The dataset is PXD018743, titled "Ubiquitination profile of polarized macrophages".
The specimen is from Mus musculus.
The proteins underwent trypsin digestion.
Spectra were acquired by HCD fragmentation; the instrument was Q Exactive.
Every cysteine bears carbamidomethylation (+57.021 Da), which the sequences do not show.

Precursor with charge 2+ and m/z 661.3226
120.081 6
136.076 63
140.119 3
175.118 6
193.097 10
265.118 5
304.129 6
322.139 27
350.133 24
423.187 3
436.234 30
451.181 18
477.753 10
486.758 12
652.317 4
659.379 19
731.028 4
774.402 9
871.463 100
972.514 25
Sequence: [+42.0106]-SGYTPDEK[+114.0429]LR (prob. 99%)
Modified residues: acetylation on the N-terminus and a diglycine remnant of ubiquitin on K8
Molecular formula: C56H88N16O21
Monoisotopic mass: 1320.6310 Da
Precursor mass error: -0.3 ppm
Backbone bonds with an ion: 5 of 9
Protein's organism: Mus musculus
Measured neutral mass: 1320.631 Da
Marked peaks:
- imm. Y, 136.076
- y1, 175.118
- internal-YT, 265.118
- a3, 322.139
- b3, 350.133
- a4, 423.187
- y6++, 436.234
- b4, 451.181
- y7-H2O++, 477.753
- y7++, 486.758
- prec-H2O++, 652.317
- y4, 659.379
- y5, 774.402
- y6, 871.463
- y7, 972.514